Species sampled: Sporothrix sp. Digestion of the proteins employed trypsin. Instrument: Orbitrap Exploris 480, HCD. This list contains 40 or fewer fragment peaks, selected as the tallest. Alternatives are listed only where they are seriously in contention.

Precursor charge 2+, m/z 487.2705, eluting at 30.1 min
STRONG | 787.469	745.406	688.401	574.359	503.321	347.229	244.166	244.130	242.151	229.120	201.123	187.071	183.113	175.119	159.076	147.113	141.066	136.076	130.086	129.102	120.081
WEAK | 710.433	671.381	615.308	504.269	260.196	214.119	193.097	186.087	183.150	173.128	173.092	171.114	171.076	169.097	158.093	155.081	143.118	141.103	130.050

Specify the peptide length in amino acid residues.
Length: 10 residues.

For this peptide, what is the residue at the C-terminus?
K = lysine.

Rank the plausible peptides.
GEVNAGVSIK, secure, 99%

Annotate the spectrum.
y1-H2O at 129.102, y1-NH3 at 130.086, y1 at 147.113, internal-NA-CO at 158.093, a2 at 159.076, internal-SI-CO at 173.128, internal-SI-H2O at 183.113, internal-NA at 186.087, b2 at 187.071, internal-SI at 201.123, internal-VN at 214.119, internal-EV at 229.120, internal-GVS at 244.130, y2 at 260.196, y3 at 347.229, y5 at 503.321, y6 at 574.359, y7-NH3 at 671.381, y7 at 688.401, y8 at 787.469

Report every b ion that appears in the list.
b2.